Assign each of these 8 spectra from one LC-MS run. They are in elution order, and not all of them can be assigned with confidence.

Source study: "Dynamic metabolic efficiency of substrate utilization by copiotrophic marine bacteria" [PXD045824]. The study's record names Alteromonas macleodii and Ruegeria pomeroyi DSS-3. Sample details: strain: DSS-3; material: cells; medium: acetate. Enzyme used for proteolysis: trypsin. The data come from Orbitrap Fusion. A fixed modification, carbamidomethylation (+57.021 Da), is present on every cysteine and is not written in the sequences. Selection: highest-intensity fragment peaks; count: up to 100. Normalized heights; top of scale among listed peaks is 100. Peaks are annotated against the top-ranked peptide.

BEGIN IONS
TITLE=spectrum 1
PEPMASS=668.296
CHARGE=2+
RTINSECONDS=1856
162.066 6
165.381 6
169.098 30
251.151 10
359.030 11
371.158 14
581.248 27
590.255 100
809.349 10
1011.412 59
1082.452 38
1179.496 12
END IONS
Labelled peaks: y7 = 809.349; y9 = 1011.412; y10 = 1082.452; y11 = 1179.496; y11^2 = 590.255; y11-18^2 = 581.248; int PA = 169.098; int PASD = 371.158
Potential peptides:
- GVPASDCSTGEQK (0.90)
Mods: only the fixed ones
Monoisotopic mass: 1334.5772 Da
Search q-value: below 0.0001
Protein match: DNA replication and repair protein RecF (recF, Q5LWV2)
Residues the ladder does not order: G1-V2, S5-D6, C7-K13

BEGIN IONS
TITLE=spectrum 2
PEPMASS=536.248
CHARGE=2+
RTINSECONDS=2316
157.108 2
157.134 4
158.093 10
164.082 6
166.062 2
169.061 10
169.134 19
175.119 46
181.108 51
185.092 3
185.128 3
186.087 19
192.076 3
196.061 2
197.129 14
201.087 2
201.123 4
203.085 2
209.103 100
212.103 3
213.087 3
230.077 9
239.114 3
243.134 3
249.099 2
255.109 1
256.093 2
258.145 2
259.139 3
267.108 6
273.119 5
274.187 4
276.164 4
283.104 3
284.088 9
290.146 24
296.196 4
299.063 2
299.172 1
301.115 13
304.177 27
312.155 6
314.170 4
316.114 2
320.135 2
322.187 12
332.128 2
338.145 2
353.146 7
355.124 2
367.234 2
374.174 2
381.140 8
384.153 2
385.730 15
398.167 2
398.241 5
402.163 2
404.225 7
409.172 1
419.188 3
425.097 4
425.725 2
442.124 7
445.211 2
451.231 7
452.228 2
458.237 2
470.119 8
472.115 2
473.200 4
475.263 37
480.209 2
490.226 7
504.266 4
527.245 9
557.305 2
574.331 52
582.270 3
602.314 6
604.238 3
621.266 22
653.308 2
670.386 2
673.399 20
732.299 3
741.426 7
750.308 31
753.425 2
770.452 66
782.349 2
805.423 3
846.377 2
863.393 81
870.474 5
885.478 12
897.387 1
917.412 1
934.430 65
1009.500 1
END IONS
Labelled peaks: y1 = 175.119; y2 = 290.146; y3 = 419.188; y4 = 490.226; y5 = 621.266; y6 = 750.308; y7 = 863.393; y8 = 934.430; b2 = 209.103; b3 = 322.187; b4 = 451.231; b5 = 582.270; b6 = 653.308; b7 = 782.349; y1-18 = 157.108; y1-17 = 158.093; y2-17 = 273.119; y3-17 = 402.163; y4-17 = 473.200; y5-17 = 604.238; y6-18 = 732.299; b3-18 = 304.177; a2 = 181.108; prec-18^2 = 527.245; int AI-28 = 157.134; int AI = 185.128; int AE = 201.087; int MA = 203.085; int IE = 243.134; int AIE = 314.170; int AED = 316.114; int EMA = 332.128; int IEM = 374.174; int AIEM = 445.211
Potential peptides:
- HAIEMAEDR (0.99)
Mods: none
Monoisotopic mass: 1070.4815 Da
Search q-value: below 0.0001
Protein match: Carbamoyl phosphate synthase large chain (carB, Q5LUX9)
Residues the ladder does not order: none
Probably mixed in: ANDPVVAQTR, 2+, precursor 535.78. Ions: b2 = 186.087; y2 = 276.164; b3 = 301.115; b4 = 398.167; y3 = 404.225; y4 = 475.263; y5 = 574.331; y6 = 673.399; y7 = 770.452; y8 = 885.478

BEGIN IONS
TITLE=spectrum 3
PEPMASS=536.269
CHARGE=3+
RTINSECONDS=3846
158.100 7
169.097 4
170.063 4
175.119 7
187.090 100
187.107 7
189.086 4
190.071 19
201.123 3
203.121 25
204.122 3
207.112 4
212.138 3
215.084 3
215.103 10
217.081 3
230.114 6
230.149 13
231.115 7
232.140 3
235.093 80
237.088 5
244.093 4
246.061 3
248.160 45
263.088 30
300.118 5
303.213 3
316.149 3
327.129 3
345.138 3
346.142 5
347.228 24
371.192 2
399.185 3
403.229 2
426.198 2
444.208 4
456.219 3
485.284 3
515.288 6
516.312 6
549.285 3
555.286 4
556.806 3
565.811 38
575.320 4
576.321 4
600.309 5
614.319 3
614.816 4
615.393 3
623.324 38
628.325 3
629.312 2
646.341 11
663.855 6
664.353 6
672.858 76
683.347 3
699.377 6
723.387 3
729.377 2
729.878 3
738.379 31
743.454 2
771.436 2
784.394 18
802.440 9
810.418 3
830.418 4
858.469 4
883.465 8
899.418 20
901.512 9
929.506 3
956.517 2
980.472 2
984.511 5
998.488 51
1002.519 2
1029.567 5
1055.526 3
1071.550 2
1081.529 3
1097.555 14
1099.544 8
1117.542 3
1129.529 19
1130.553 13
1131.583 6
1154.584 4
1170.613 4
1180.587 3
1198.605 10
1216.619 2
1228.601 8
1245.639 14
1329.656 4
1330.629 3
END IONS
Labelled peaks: y2 = 248.160; y3 = 347.228; y5 = 549.285; y6 = 646.341; y7 = 802.440; y8 = 901.512; y9 = 1029.567; y9^2 = 515.288; y10^2 = 565.811; y11 = 1245.639; y11^2 = 623.324; y12^2 = 672.858; y13^2 = 738.379; b2 = 263.088; y2-18 = 230.149; y6-18 = 628.325; y6-17 = 629.312; y10-18^2 = 556.806; y11-18^2 = 614.319; y11-17^2 = 614.816; y12-18^2 = 663.855; y13-18^2 = 729.377; a2 = 235.093; int VD-28 = 187.107; int DT-28 = 189.086; int VT = 201.123; int MV-28 = 203.121; int VD = 215.103; int DT = 217.081; int TQ = 230.114; int MV = 231.115; int PSD = 300.118; int VDT = 316.149; int DTQ-18 = 327.129; int DTQ = 345.138; int MVD = 346.142; int PSDV = 399.185; int VDTQ = 444.208; int RPSD = 456.219; int TQVR = 485.284; int MV-28+i = 204.122; y12-18^2+i = 664.353; y13-18^2+i = 729.878
Potential peptides:
- MMVDTQVRPSDVTK (0.99)
Mods: none
Monoisotopic mass: 1605.7855 Da
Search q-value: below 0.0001
Protein match: Protein-L-isoaspartate O-methyltransferase (pcm-1, Q5LU20)
Residues the ladder does not order: S10-D11, T13-K14

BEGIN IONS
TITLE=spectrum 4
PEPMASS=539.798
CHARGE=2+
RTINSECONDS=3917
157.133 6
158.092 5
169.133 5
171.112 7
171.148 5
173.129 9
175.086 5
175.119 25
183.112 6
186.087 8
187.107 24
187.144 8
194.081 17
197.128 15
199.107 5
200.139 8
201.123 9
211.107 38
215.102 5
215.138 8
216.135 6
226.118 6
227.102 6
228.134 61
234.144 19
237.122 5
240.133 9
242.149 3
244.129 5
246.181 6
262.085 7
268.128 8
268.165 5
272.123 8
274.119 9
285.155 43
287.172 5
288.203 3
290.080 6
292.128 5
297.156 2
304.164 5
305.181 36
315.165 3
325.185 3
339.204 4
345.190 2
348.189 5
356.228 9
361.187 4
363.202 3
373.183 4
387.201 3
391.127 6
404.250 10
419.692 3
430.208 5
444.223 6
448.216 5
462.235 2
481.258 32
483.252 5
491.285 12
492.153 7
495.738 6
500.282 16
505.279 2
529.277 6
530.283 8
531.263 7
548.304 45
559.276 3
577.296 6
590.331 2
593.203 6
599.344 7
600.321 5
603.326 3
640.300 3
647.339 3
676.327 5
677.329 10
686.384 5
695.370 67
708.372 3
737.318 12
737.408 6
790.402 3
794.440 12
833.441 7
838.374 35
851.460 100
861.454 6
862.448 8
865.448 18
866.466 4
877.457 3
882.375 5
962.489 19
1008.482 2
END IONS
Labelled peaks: y2 = 234.144; y3 = 305.181; y4 = 404.250; y5 = 491.285; y6 = 548.304; y7 = 695.370; y7^2 = 348.189; y8 = 794.440; y9 = 851.460; b2 = 228.134; b3 = 285.155; y2-18 = 216.135; y3-18 = 287.172; y10-17 = 962.489; y10-18^2 = 481.258; b2-17 = 211.107; b3-17 = 268.128; a2 = 200.139; int QG-28 = 158.092; int VA = 171.112; int QG = 186.087; int SV = 187.107; int GSV-18 = 226.118; int GSV = 244.129; int FGS-18 = 274.119; int FGS = 292.128; int GVF = 304.164; int GSVA = 315.165; int GVFG = 361.187
Potential peptides:
- VQGVFGSVASK (0.99)
Mods: none
Monoisotopic mass: 1077.5819 Da
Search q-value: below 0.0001
Protein match: Ubiquinone/menaquinone biosynthesis C-methyltransferase UbiE (ubiE, Q5LWU0)
Residues the ladder does not order: V1-Q2, S10-K11

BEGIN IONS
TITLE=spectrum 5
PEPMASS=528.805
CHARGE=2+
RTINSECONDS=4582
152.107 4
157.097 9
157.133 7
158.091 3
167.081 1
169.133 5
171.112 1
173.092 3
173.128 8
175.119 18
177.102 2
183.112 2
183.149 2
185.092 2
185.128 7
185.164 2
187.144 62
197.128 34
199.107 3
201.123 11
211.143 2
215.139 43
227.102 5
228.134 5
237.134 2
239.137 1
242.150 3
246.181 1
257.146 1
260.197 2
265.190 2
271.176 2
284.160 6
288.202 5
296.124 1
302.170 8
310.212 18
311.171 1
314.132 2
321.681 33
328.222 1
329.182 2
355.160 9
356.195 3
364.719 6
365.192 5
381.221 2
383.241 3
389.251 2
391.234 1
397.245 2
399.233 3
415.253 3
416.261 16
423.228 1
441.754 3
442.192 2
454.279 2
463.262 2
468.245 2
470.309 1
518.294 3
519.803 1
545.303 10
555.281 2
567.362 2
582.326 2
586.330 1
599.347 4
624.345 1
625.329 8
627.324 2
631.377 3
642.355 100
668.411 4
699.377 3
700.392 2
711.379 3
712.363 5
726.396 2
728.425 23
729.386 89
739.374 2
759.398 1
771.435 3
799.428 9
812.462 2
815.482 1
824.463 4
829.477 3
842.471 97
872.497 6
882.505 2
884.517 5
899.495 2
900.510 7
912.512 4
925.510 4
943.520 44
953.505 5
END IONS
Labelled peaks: y1 = 175.119; y2 = 288.202; y3 = 416.261; y4 = 545.303; y5 = 642.355; y5^2 = 321.681; y6 = 729.386; y7 = 842.471; y8 = 943.520; b2 = 215.139; b3 = 328.222; b4 = 415.253; y1-17 = 158.091; y2-17 = 271.176; y3-17 = 399.233; y5-18 = 624.345; y5-17 = 625.329; y6-18 = 711.379; y6-17 = 712.363; y6-18^2 = 356.195; y7-18 = 824.463; y8-18 = 925.510; y8-18^2 = 463.262; b2-18 = 197.128; b3-18 = 310.212; b4-18 = 397.245; a2 = 187.144; prec-18^2 = 519.803; int SP-18 = 167.081; int LS-28 = 173.128; int LS-18 = 183.112; int SP = 185.092; int PE-28 = 199.107; int LS = 201.123; int PE = 227.102; int QL = 242.150; int TLS-18 = 284.160; int SPE-18 = 296.124; int TLS = 302.170; int SPE = 314.132; int PEQ = 355.160; int SPEQ = 442.192; int PEQL = 468.245
Potential peptides:
- ITLSPEQLR (0.99)
Mods: none
Monoisotopic mass: 1055.5975 Da
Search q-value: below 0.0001
Protein match: Phosphomannomutase (SPO0938, Q5LUW4)
Residues the ladder does not order: none
Probably mixed in: GVATPLETIR, 2+, precursor 528.81. Ions: b2 = 157.097; b3 = 228.134; b4 = 329.182; y3 = 389.251; y4 = 518.294; y5 = 631.377; y6 = 728.425; y7 = 829.477; y8 = 900.510

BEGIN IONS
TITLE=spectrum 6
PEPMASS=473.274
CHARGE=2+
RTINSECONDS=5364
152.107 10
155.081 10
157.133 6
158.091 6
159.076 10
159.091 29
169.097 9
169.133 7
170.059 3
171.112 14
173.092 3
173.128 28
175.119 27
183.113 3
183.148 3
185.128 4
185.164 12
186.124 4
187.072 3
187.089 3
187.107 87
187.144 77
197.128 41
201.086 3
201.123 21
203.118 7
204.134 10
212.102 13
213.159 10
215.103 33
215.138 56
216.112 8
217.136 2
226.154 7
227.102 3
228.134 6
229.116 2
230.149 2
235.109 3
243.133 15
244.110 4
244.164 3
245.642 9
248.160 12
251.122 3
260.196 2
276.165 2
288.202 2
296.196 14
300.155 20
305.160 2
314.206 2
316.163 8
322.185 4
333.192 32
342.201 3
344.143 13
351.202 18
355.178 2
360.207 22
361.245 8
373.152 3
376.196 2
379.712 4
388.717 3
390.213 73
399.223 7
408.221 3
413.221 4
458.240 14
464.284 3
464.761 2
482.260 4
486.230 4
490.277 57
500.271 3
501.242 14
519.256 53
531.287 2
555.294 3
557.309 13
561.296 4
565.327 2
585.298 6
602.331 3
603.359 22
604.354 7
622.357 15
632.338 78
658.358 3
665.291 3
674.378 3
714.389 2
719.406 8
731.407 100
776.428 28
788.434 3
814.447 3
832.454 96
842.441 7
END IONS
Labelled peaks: y2 = 333.192; y3 = 390.213; y4 = 519.256; y5 = 632.338; y6 = 731.407; y7 = 832.454; b2 = 215.138; b3 = 314.206; y2-17 = 316.163; y4-18 = 501.242; y4-18^2 = 251.122; y7-18 = 814.447; y7-17^2 = 408.221; b2-18 = 197.128; b3-18 = 296.196; a2 = 187.144; prec-17^2 = 464.761; int EG-28 = 159.076; int TV-28 = 173.128; int TV-18 = 183.113; int VL-28 = 185.164; int EG = 187.072; int TV = 201.123; int VL = 213.159; int LE = 243.133; int LEG = 300.155; int VLE = 342.201; int EGW = 373.152; int VLEG = 399.223; int LEGW = 486.230; Imm-W = 159.091
Potential peptides:
- ITVLEGWK (0.99)
Mods: none
Monoisotopic mass: 944.5331 Da
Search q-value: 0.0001
Protein match: Extensin-like C-terminal domain-containing protein (SPO3175, Q5LNM8)
Residues the ladder does not order: W7-K8

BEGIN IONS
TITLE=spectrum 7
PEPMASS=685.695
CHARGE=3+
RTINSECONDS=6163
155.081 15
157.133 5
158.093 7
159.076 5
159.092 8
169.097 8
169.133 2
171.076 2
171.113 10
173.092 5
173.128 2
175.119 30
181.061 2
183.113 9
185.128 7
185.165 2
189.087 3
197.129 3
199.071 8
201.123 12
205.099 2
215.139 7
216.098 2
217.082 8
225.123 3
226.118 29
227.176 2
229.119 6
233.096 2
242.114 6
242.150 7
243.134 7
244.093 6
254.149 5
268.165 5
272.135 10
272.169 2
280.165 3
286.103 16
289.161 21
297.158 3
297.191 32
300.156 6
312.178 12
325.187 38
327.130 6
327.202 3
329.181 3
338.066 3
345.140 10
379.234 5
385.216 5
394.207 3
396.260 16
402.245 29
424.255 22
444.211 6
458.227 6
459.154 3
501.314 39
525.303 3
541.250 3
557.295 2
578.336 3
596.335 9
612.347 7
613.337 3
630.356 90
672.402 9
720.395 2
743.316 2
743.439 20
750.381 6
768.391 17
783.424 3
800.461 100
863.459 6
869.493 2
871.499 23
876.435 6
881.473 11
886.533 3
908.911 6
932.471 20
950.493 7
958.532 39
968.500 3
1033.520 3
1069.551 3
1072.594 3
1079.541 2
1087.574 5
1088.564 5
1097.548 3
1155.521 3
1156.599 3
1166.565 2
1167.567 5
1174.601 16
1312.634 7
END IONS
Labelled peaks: y1 = 175.119; y2 = 289.161; y3 = 402.245; y4 = 501.314; y5 = 630.356; y6 = 743.439; y7 = 800.461; y8 = 871.499; y9 = 958.532; y10 = 1087.574; y11 = 1174.601; b2 = 155.081; b3 = 226.118; b4 = 325.187; b5 = 424.255; b6 = 525.303; b7 = 596.335; b9 = 768.391; b10 = 881.473; b11 = 968.500; b12 = 1097.548; b15 = 1312.634; y1-17 = 158.093; y2-17 = 272.135; y3-17 = 385.216; y5-18 = 612.347; y11-18 = 1156.599; b9-18 = 750.381; b10-18 = 863.459; b11-18 = 950.493; b12-18 = 1079.541; b13-18 = 1166.565; a4 = 297.191; a5 = 396.260; a12 = 1069.551; int SA = 159.076; int PA = 169.097; int AV = 171.113; int TA = 173.092; int VT-28 = 173.128; int VT-18 = 183.113; int SE-28 = 189.087; int SE-18 = 199.071; int VT = 201.123; int IE-28 = 215.139; int SAG = 216.098; int SE = 217.082; int IE-18 = 225.123; int DI = 229.119; int AGI = 242.150; int IE = 243.134; int AGD = 244.093; int PAV = 268.165; int GIE = 300.156; int VLN = 327.202; int VTAG = 329.181; int TAGD = 345.140
Potential peptides:
- GPAVVTAGDISESAGIEVLNR (0.99)
Mods: none
Monoisotopic mass: 2054.0644 Da
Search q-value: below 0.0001
Protein match: DNA-directed RNA polymerase subunit alpha (rpoA, Q5LW32)
Residues the ladder does not order: G1-P2, G8-D9

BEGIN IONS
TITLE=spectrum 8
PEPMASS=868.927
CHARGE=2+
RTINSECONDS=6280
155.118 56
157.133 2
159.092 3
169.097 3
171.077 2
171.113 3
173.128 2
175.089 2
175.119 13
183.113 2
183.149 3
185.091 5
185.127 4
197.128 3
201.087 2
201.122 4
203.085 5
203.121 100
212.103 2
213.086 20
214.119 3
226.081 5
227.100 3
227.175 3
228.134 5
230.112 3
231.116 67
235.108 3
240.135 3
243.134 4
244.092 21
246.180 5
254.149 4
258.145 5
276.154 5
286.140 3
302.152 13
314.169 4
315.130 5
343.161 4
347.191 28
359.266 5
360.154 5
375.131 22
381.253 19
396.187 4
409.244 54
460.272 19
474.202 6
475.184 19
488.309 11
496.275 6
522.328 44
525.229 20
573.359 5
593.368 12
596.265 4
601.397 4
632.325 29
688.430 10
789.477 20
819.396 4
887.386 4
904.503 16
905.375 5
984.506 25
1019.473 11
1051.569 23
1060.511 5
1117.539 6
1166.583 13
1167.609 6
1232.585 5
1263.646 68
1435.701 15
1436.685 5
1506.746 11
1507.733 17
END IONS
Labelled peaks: no assignments
Potential peptides: no peptide assigned